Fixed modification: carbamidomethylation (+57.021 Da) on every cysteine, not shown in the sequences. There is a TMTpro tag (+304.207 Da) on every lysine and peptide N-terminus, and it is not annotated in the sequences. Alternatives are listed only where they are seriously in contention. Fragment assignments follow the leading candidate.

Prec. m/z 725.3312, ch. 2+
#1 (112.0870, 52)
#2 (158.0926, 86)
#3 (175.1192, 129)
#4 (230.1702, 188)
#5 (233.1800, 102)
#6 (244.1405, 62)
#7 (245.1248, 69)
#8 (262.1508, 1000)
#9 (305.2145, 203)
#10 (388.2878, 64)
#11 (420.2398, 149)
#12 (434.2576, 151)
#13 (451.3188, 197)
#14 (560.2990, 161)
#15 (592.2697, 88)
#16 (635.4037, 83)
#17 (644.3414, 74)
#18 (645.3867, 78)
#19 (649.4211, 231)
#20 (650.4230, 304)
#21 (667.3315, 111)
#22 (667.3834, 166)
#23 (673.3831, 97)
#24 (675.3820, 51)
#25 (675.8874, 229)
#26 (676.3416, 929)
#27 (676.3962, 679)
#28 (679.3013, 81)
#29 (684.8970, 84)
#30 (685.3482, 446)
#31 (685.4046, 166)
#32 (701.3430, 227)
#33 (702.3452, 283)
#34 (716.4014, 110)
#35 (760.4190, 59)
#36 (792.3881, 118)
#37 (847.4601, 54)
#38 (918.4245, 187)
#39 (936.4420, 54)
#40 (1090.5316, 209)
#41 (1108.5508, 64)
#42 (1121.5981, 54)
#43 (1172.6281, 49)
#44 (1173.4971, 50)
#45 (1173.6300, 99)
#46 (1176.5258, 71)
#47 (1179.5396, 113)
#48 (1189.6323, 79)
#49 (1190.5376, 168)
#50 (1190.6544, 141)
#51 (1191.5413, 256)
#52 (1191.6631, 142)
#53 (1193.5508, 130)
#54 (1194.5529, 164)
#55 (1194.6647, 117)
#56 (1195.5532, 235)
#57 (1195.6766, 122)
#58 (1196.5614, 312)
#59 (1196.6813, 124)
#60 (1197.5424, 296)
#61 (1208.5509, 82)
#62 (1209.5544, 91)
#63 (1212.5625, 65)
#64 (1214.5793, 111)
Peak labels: 262.15 -> y2, 676.34 -> precursor-H3PO4^2+, 1090.53 -> b8-H3PO4, 305.21 -> tag ion, 918.42 -> y9-H3PO4, 560.30 -> b3-H3PO4, 434.26 -> b1, 175.12 -> y1, 792.39 -> y7, 673.38 -> b4-H3PO4, 592.27 -> y5, 158.09 -> y1-NH3, 679.30 -> y6, 245.12 -> y2-NH3, 244.14 -> y2-H2O, 760.42 -> b5-H3PO4, 112.09 -> immonium R-NH3
Putative peptide: EGS(ph)LSSQDSR
Assignment confidence: very high
Theoretical neutral mass: 1448.6469 Da
Mass error: +0.6 ppm
Share of listed intensity explained: 34%
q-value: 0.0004
Organism: Homo sapiens
Neutral mass: 1448.648 Da
Order not shown by the fragments: G2-S3, S6-D8

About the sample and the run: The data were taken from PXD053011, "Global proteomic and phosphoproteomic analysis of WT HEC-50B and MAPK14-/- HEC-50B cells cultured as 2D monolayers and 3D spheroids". Sample origin: Homo sapiens. The sample: strain: HEC-50B; material: cells; time: 12 days culture; extract: phosphopeptides (Fe-NTA enrichment); mixed conditions: wild type and MAPK14 knockout, 2D monolayer and 3D spheroid; fraction: 2. Protease: trypsin. Setup: Orbitrap Exploris 480, HCD.